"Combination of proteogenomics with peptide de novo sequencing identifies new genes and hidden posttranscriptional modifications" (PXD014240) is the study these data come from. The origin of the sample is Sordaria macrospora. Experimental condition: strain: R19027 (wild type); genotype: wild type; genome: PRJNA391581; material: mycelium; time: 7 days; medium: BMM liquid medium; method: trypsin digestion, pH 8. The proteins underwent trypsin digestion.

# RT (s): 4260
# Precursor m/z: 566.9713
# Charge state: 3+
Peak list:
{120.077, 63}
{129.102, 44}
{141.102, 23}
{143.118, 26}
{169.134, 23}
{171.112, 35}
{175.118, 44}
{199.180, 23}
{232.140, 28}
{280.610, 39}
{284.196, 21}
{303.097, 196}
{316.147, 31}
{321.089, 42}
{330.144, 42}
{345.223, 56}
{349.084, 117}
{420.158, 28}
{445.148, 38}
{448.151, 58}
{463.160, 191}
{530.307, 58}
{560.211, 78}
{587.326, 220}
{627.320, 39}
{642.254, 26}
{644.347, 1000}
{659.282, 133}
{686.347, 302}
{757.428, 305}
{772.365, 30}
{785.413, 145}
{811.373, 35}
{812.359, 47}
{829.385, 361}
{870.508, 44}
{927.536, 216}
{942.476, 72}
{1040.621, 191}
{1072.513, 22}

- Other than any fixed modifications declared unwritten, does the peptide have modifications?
  Yes, the peptide is modified: oxidation on M1.

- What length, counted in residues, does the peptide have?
  18 residues.

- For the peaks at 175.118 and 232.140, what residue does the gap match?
  For a gap of 57.022, the match is glycine (G), with residue mass 57.021.

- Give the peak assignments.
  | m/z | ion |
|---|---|
| 143.118 | int. IG-CO |
| 171.112 | int. IG |
| 175.118 | y1 |
| 232.140 | y2 |
| 284.196 | int. IGL |
| 345.223 | y3 |
| 445.148 | b5-H2O |
| 463.160 | b5 |
| 530.307 | y5 |
| 560.211 | b6 |
| 587.326 | y6 |
| 627.320 | y7-NH3 |
| 642.254 | b7-NH3 |
| 644.347 | y7 |
| 659.282 | b7 |
| 757.428 | y8 |
| 772.365 | b8 |
| 811.373 | b9-H2O |
| 812.359 | b9-NH3 |
| 829.385 | b9 |
| 870.508 | y9 |
| 927.536 | y10 |
| 942.476 | b10 |
| 1040.621 | y11 |

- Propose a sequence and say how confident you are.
  1. M(+15.99)GGSNPVIGLLGGGQLGR | firm

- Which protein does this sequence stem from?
  Phosphoribosylaminoimidazole carboxylase (SMACR_02914, A0A8S9A0F3), residues 10 to 27.